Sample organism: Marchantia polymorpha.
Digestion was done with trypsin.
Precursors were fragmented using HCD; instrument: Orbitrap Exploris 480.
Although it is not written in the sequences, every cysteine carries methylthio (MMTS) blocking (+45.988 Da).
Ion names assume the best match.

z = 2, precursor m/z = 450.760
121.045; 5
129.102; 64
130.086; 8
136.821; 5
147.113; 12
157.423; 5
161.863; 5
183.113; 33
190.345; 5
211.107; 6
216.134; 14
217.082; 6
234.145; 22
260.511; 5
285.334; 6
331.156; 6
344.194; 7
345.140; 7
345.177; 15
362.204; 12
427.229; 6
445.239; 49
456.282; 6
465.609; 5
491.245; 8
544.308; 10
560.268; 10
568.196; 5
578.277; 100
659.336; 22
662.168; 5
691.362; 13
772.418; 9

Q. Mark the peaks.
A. y(1)+ (147.11) | y(2)+ (234.15) | y(4)+ (445.24) | y(5)+ (544.31) | y(6)+ (659.34) | y(7)+ (772.42) | b(4)+ (456.28) | y(1)-H2O+ (129.10) | y(1)-NH3+ (130.09) | y(2)-H2O+ (216.13) | y(4)-H2O+ (427.23)

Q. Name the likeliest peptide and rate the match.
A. KIDVPNSK, probability 99%